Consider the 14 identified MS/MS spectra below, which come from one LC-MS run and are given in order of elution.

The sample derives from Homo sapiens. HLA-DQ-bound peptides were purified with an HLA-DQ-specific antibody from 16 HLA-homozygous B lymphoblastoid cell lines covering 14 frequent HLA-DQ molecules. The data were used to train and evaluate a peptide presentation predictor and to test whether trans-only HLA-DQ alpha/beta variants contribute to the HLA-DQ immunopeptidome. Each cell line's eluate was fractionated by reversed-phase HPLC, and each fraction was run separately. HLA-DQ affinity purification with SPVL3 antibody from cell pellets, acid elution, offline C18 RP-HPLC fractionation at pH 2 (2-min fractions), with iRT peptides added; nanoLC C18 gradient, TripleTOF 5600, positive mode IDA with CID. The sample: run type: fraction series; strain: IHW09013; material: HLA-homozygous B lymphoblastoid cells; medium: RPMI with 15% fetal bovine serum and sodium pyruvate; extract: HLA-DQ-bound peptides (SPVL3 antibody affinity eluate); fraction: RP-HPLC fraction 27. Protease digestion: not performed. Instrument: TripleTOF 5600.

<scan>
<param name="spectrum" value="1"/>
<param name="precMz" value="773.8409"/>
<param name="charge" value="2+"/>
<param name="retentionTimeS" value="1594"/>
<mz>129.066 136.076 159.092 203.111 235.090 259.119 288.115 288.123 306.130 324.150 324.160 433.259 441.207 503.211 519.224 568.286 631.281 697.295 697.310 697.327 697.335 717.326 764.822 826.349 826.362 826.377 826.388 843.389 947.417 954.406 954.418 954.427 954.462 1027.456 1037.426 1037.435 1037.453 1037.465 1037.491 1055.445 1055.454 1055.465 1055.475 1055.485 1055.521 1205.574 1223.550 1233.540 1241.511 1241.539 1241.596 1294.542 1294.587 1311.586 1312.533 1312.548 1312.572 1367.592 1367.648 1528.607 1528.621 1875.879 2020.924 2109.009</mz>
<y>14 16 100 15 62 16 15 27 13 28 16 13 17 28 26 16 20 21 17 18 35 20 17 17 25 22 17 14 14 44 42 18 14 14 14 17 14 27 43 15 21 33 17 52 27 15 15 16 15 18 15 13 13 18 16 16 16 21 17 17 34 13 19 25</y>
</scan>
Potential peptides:
1) PPEPFEEQTWATD (0.99)
Mass error: +3.2 ppm | Bonds covered: 8 of 12 | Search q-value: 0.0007 | Order not fixed by the main ion series: P1-E3, P4-F5, T12-D13
Peak assignments: 159.092 Imm-W | 235.090 y2 | 288.123 y3-18 | 306.130 y3 | 324.160 b3 | 503.211 internal-EPFE | 568.286 b5 | 631.281 internal-PFEEQ | 697.327 b6 | 764.822 parent-18^2 | 826.362 b7 | 954.418 b8 | 1037.453 b9-18 | 1055.465 b9 | 1223.550 y10 | 1241.539 b10 | 1294.587 b11-18 | 1312.572 b11

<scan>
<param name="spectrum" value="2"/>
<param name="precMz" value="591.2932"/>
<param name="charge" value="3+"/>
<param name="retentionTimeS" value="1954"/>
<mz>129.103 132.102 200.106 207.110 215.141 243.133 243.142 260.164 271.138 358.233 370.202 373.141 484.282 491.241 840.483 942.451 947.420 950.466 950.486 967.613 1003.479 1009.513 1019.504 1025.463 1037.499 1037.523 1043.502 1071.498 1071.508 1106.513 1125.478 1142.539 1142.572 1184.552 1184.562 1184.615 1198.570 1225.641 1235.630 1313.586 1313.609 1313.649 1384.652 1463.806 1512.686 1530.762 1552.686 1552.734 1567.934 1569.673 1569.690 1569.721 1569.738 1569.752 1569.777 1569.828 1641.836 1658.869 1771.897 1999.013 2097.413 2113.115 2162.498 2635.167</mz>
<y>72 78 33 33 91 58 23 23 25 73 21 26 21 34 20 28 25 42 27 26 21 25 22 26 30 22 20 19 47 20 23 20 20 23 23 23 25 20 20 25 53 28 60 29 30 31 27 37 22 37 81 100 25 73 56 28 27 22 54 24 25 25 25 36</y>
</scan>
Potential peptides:
1) LEEFGRFASFEAQGAL (0.99)
Mass error: +0.0 ppm | Bonds covered: 9 of 15 | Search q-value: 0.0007 | Order not fixed by the main ion series: L1-E2, E3-A8
Peak assignments: 132.102 y1 | 215.141 a2 | 243.133 b2 | 260.164 y3 | 370.202 y4-18 | 950.466 b8 | 1009.513 a9 | 1019.504 b9-18 | 1037.499 b9 | 1184.562 b10 | 1235.630 y12-18 | 1313.609 b11 | 1384.652 b12 | 1512.686 b13 | 1552.686 b14-17 | 1569.738 b14

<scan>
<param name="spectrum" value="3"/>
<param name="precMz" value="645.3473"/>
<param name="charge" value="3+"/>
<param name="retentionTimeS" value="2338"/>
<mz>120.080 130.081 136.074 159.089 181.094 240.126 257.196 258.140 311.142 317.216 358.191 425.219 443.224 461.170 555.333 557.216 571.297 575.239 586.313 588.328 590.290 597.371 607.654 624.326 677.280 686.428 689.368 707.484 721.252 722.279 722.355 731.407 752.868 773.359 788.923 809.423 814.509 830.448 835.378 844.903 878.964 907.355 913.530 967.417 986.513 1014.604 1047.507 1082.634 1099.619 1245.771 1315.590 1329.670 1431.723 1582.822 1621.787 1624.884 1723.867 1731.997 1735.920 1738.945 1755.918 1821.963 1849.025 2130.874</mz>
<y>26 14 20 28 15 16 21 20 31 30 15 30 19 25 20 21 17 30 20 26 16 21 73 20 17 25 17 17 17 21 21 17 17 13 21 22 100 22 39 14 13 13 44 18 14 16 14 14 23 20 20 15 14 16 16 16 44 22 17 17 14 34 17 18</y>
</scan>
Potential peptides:
1) LPM(ox)DTNFWVLLRDGIK (0.90)
Mass error: +3.6 ppm | Bonds covered: 8 of 15 | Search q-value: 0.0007 | Order not fixed by the main ion series: T5-F7, W8-V9, R12-D13, G14-K16
Peak assignments: 120.080 Imm-F | 130.081 y1-17 | 159.089 Imm-W | 317.216 y3 | 358.191 b3 | 461.170 internal-PM(ox)DT | 571.297 y5-17 | 588.328 y5 | 607.654 y15^3 | 722.279 internal-PM(ox)DTNF | 731.407 y12^2 | 788.923 y13^2 | 809.423 b13^2 | 814.509 y7 | 835.378 b7 | 1082.634 y9-17 | 1099.619 y9 | 1329.670 b11-17 | 1723.867 y14

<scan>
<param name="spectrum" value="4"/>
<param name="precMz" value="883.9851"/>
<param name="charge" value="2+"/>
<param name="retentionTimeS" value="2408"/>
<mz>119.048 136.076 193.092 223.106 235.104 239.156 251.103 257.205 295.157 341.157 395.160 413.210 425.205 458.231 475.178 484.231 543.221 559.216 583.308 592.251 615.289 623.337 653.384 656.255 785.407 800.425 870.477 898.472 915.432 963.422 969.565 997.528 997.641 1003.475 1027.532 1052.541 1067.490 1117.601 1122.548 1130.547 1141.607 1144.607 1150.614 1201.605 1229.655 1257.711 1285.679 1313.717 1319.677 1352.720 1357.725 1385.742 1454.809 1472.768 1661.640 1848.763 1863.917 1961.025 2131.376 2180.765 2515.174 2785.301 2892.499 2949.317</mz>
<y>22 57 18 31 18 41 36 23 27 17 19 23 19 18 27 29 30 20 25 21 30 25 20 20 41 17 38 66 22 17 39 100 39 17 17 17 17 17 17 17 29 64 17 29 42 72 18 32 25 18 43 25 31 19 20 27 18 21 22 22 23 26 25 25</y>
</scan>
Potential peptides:
1) GEQATRAALVFLGASYL (0.90)
Mass error: +11.0 ppm | Bonds covered: 7 of 16 | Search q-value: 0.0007 | Order not fixed by the main ion series: G1-A8, G13-A14, Y16-L17
Peak assignments: 136.076 Imm-Y | 295.157 y2 | 623.337 y6 | 785.407 b8 | 870.477 a9 | 898.472 b9 | 997.528 b10 | 1144.607 b11 | 1257.711 b12 | 1385.742 b14 | 1454.809 b15-18 | 1472.768 b15

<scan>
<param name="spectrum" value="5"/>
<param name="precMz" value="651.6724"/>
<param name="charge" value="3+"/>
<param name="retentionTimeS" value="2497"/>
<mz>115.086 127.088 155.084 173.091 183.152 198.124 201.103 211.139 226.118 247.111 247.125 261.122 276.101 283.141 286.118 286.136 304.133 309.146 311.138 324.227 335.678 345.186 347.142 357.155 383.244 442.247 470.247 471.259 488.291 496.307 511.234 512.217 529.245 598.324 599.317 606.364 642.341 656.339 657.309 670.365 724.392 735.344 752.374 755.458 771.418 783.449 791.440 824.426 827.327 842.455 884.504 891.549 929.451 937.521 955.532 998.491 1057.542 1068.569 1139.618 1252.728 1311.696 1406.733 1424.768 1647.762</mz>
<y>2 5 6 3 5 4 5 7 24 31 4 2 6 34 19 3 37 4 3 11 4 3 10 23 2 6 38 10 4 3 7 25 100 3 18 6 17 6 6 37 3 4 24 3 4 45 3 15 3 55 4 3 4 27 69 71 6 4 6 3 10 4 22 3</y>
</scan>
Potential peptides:
1) ATPLLM(ox)QALPMGALPQGPM (0.99)
Mass error: +1.0 ppm | Bonds covered: 10 of 18 | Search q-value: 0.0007 | Order not fixed by the main ion series: A1-T2, P3-L4, M6-Q7, P10-A13, P15-Q16, P18-M19
Peak assignments: 155.084 b2-18 | 173.091 b2 | 198.124 internal-PQ-28 | 226.118 internal-PQ | 247.111 y2 | 276.101 internal-M(ox)Q | 283.141 internal-PQG | 286.118 y3-18 | 304.133 y3 | 324.227 internal-PLL | 347.142 internal-M(ox)QA | 357.155 internal-PMGA | 383.244 b4 | 470.247 internal-PMGAL | 471.259 internal-PLLM(ox) | 496.307 b5 | 512.217 y5-17 | 529.245 y5 | 599.317 internal-PLLM(ox)Q | 642.341 y6 | 670.365 internal-PLLM(ox)QA | 771.418 b7 | 824.426 b8-18 | 842.455 b8 | 937.521 b9-18 | 955.532 b9 | 998.491 y10 | 1311.696 b13 | 1406.733 b14-18 | 1424.768 b14

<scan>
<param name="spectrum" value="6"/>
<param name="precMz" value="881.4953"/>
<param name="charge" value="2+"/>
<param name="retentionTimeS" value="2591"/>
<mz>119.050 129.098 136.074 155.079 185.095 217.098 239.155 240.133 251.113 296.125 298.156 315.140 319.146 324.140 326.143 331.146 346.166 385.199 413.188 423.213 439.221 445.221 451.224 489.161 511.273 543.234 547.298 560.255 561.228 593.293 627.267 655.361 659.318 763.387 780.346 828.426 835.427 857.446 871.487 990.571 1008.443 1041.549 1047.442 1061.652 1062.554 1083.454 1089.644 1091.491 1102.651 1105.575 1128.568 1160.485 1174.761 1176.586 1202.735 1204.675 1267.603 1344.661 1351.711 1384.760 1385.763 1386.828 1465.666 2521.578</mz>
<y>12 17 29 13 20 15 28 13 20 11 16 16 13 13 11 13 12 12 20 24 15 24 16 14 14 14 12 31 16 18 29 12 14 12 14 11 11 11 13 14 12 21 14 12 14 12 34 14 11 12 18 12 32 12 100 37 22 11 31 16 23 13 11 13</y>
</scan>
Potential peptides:
1) LPSIFYLRIVPSEVE (0.90)
Mass error: +2.7 ppm | Bonds covered: 6 of 14 | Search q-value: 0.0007 | Order not fixed by the main ion series: L1-I4, Y6-R8, P11-S12, E13-E15
Peak assignments: 136.074 Imm-Y | 560.255 y5 | 659.318 y6 | 990.571 b8 | 1202.735 b10 | 1204.675 y10 | 1351.711 y11 | 1386.828 b12

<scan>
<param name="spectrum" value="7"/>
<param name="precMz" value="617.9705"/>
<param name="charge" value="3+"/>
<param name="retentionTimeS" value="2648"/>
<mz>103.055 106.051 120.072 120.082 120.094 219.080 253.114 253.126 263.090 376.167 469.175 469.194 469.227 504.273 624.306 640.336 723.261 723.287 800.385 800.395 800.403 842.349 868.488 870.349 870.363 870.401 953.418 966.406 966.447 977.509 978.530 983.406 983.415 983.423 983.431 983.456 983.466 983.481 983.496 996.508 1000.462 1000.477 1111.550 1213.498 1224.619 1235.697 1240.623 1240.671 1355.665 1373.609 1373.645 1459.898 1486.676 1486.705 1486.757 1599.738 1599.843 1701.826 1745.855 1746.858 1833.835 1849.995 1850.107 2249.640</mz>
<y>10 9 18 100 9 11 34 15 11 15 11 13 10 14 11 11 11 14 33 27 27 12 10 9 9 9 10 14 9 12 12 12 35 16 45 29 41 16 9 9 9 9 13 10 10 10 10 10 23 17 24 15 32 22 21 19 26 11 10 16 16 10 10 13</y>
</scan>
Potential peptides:
1) DMPHNQFIKMMIIFS (0.99)
Mass error: +0.8 ppm | Bonds covered: 8 of 14 | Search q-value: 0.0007 | Order not fixed by the main ion series: D1-Q6
Peak assignments: 106.051 y1 | 120.082 Imm-F | 219.080 a2 | 253.114 y2 | 376.167 internal-MMI | 504.273 internal-IKMM | 723.287 b6 | 800.395 b13^2 | 842.349 a7 | 870.363 b7 | 966.406 b8-17 | 983.431 b8 | 1111.550 b9 | 1240.623 y10-17 | 1373.609 b11 | 1486.705 b12 | 1599.738 b13 | 1746.858 b14

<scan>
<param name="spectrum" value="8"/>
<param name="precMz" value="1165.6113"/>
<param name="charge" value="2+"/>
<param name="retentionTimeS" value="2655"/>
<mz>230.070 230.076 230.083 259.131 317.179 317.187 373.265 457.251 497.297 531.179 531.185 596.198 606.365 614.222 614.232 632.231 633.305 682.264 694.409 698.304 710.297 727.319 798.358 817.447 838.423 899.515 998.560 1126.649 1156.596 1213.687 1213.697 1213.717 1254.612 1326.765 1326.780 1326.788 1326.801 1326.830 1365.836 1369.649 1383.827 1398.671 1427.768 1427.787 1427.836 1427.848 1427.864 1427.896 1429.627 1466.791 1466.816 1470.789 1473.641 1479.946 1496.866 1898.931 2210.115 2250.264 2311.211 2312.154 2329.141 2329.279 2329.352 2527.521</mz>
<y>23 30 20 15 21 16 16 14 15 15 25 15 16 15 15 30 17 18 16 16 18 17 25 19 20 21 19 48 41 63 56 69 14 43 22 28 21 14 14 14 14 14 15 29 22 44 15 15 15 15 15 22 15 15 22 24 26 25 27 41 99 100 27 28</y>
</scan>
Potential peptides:
1) DNWDTLASTLSKVREQLGPVT (0.90)
Mass error: +7.1 ppm | Bonds covered: 9 of 20 | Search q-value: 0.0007 | Order not fixed by the main ion series: D1-N2, W3-D4, L6-S8, R14-T21
Peak assignments: 230.076 b2 | 531.185 b4 | 614.222 b5-18 | 632.231 b5 | 727.319 b6-18 | 798.358 b7-18 | 899.515 y8 | 998.560 y9 | 1126.649 y10 | 1156.596 parent-18^2 | 1213.687 y11 | 1326.780 y12 | 1427.836 y13 | 1496.866 y14-18

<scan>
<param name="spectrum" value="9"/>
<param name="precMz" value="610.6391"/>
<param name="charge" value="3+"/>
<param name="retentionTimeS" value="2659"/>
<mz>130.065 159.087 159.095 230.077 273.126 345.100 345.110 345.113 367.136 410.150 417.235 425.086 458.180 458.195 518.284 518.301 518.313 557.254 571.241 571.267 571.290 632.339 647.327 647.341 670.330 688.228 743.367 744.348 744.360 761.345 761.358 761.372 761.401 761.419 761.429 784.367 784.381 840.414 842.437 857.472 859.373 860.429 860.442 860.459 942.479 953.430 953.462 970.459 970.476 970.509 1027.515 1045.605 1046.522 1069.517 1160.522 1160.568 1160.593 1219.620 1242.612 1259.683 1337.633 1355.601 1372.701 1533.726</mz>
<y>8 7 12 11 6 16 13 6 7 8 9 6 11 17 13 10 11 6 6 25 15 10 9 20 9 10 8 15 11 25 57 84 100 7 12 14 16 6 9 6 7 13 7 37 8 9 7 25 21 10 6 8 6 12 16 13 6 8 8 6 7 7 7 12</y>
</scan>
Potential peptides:
1) NDDIIVNWVNETLRE (0.99)
Mass error: -0.0 ppm | Bonds covered: 11 of 14 | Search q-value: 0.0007 | Order not fixed by the main ion series: N1-D2, L13-E15
Peak assignments: 230.077 b2 | 345.100 b3 | 417.235 y3 | 458.195 b4 | 518.301 y4 | 571.267 b5 | 647.341 y5 | 670.330 b6 | 743.367 y6-18 | 744.348 y6-17 | 761.372 y6 | 784.381 b7 | 842.437 y7-18 | 860.442 y7 | 953.430 b8-17 | 970.459 b8 | 1046.522 y8 | 1069.517 b9 | 1160.568 y9 | 1242.612 y10-17 | 1259.683 y10 | 1372.701 y11

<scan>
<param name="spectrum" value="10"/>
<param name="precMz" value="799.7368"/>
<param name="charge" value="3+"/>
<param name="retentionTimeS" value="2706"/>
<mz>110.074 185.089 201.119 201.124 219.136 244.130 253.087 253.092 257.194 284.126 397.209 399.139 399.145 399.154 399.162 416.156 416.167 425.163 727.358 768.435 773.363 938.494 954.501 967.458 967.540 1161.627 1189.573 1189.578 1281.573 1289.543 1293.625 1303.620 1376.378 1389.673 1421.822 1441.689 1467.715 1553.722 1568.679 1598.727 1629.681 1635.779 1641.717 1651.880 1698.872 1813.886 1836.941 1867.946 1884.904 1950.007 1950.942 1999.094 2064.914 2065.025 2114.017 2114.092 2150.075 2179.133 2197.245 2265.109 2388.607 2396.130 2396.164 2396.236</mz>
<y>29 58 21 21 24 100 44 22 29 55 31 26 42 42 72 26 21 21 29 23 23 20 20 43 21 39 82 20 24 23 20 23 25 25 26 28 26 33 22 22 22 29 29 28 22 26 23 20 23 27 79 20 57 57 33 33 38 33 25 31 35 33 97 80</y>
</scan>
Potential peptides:
1) DPADIIHDFQRGLTAYHDISL (0.90)
Mass error: +5.2 ppm | Bonds covered: 6 of 20 | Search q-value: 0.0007 | Order not fixed by the main ion series: D1-A3, I5-H7, D8-Y16, D18-I19, S20-L21
Peak assignments: 110.074 Imm-H | 185.089 a2 | 201.124 y2-18 | 219.136 y2 | 284.126 b3 | 397.209 internal-PADI | 399.154 b4 | 416.156 internal-YHD | 967.458 b17-17^2 | 1635.779 y14 | 1813.886 b16 | 1867.946 y16-18 | 1950.942 b17 | 1999.094 y17 | 2114.092 y18 | 2179.133 b19 | 2265.109 y20-17

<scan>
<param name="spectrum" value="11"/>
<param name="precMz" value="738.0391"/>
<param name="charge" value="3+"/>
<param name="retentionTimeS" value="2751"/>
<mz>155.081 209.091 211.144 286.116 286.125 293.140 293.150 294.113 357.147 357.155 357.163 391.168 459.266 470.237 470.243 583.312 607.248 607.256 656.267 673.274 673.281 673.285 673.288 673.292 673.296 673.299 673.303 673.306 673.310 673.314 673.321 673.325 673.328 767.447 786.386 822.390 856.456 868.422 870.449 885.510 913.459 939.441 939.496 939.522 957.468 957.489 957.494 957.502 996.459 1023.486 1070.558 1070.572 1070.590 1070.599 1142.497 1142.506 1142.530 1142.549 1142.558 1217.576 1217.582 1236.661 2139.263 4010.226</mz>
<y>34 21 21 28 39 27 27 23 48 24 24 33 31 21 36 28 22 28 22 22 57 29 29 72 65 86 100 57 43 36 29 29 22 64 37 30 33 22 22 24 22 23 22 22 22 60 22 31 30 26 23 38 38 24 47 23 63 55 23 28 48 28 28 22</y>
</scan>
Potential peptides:
1) MATPLLMQALPMGALPQGPM(ox)Q (0.90)
Mass error: +1.4 ppm | Bonds covered: 6 of 20 | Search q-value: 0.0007 | Order not fixed by the main ion series: M1-A9, P11-A14, P16-G18, M20-Q21
Peak assignments: 286.125 b3-18 | 294.113 y2 | 391.168 y3 | 656.267 y6-17 | 673.296 y6 | 786.386 y7 | 957.489 b9 | 1070.572 b10 | 1142.530 y11

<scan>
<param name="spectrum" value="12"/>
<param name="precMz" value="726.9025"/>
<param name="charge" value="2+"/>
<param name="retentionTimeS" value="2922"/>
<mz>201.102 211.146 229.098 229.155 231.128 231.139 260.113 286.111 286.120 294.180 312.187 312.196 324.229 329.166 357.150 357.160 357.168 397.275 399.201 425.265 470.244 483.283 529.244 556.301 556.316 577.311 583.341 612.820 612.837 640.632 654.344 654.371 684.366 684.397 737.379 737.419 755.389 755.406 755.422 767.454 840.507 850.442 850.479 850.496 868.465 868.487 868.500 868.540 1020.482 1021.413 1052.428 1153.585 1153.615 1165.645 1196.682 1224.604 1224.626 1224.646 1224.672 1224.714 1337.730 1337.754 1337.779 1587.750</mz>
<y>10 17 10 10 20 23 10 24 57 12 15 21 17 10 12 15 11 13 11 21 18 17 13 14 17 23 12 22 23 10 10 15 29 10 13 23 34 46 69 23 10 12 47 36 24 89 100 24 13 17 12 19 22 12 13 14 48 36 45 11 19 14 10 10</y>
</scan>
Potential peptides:
1) TPLLMQALPMGALP (0.99)
Mass error: +1.7 ppm | Bonds covered: 9 of 13 | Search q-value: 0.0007 | Order not fixed by the main ion series: T1-L3, P9-G11
Peak assignments: 211.146 y2-18 | 229.155 y2 | 286.120 internal-PMG | 294.180 b3-18 | 312.196 b3 | 324.229 internal-PLL | 357.160 internal-PMGA | 397.275 a4 | 399.201 internal-LPMG | 425.265 b4 | 470.244 internal-PMGAL | 556.316 b5 | 654.371 internal-PLLMQA | 684.366 b6 | 737.419 b7-18 | 755.406 b7 | 840.507 a8 | 850.479 b8-18 | 868.500 b8 | 1153.615 b11 | 1224.646 b12 | 1337.730 b13

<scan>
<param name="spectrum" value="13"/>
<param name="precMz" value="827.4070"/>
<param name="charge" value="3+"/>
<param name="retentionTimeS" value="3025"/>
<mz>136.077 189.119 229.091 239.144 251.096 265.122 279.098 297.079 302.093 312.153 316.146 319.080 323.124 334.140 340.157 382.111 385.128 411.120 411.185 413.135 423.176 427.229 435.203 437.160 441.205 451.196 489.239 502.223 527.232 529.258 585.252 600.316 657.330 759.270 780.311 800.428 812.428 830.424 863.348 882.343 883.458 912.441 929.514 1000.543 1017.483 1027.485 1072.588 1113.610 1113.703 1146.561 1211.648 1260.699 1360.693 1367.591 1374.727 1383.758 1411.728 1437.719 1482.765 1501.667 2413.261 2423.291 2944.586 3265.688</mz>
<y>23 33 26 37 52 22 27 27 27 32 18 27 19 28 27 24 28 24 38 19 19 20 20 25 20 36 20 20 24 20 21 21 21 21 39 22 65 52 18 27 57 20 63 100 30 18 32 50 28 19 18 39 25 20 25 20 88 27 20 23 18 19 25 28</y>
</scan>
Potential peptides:
1) DYTGEDVTPQNFLAVLRGDAEAV (0.99)
Mass error: +5.0 ppm | Bonds covered: 11 of 22 | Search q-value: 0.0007 | Order not fixed by the main ion series: D1-Y2, T3-G4, E5-V7, P9-Q10, L16-E21, A22-V23
Peak assignments: 136.077 Imm-Y | 189.119 y2 | 251.096 a2 | 279.098 b2 | 302.093 internal-GED | 316.146 internal-DVT | 340.157 internal-PQN | 437.160 b4 | 441.205 internal-TPQN | 600.316 internal-PQNFL | 780.311 b7 | 800.428 y15^2 | 812.428 y8-18 | 830.424 y8 | 863.348 b8-18 | 929.514 y9 | 1000.543 y10 | 1113.610 y11 | 1146.561 b21^2 | 1260.699 y12 | 1367.591 b12 | 1374.727 y13

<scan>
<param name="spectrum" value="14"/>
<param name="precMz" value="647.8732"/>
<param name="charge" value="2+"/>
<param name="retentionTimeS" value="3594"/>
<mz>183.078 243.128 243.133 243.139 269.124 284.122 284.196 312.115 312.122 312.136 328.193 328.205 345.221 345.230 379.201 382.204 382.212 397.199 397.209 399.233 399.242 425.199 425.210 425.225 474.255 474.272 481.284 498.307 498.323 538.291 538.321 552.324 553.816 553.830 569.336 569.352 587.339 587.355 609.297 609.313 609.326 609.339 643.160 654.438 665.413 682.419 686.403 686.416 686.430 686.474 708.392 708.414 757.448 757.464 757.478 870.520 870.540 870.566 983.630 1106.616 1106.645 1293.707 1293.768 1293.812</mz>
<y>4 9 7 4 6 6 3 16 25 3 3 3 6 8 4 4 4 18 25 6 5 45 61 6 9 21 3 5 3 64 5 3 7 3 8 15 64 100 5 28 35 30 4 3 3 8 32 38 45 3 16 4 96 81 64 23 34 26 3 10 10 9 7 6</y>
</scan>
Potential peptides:
1) (pyro)-QAELLAVIERLG (0.99)
Mass error: +2.0 ppm | Bonds covered: 9 of 11 | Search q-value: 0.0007 | Order not fixed by the main ion series: Q1-A2, L11-G12
Peak assignments: 183.078 b2 | 243.133 internal-EL | 284.122 a3 | 284.196 internal-LAV | 312.122 b3 | 328.193 y3-17 | 345.221 y3 | 397.209 a4 | 399.233 internal-IER | 425.199 b4 | 474.272 y4 | 498.307 internal-VIER | 538.291 b5 | 553.816 b10^2 | 569.336 y5-18 | 587.355 y5 | 609.326 b6 | 686.416 y6 | 708.392 b7 | 757.464 y7 | 870.540 y8 | 983.630 y9 | 1106.616 b10